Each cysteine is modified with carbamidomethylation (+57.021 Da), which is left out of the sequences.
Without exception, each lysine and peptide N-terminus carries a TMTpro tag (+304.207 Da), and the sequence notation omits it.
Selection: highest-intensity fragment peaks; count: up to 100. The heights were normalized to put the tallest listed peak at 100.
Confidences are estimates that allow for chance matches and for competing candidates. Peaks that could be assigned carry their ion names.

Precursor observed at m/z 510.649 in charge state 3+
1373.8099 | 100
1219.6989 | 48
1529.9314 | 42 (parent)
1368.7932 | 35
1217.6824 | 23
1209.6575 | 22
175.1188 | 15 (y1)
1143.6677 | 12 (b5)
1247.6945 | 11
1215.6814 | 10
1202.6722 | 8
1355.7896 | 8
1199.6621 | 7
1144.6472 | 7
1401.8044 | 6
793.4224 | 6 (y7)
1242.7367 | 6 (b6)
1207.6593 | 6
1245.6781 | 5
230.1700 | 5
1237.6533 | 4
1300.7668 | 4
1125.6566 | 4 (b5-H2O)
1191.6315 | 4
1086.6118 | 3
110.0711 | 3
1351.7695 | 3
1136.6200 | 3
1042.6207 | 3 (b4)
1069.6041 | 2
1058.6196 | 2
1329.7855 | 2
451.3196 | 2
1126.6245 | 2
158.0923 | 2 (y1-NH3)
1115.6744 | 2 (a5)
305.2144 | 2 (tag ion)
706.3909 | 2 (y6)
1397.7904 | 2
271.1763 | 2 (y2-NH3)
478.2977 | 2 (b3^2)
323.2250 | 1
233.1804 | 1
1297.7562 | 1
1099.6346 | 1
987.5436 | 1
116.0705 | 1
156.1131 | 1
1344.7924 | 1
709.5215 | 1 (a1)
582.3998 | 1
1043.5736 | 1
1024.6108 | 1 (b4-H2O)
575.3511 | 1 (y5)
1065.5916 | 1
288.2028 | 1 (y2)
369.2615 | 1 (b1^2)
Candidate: KSMSTVIR
Conf.: 90%
Modifications: only the fixed ones
Calculated monoisotopic mass: 1528.9256 Da
Measured neutral mass: 1528.925 Da
Order not fixed by the main ion series: none

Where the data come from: The sample derives from Rattus norvegicus. Recorded for this sample: material: hippocampus; time: young adult (8 weeks old at start); tmt mix: ethanol gavage and water gavage rats; fraction: 18. Digested with trypsin. Spectrometer: Q Exactive HF.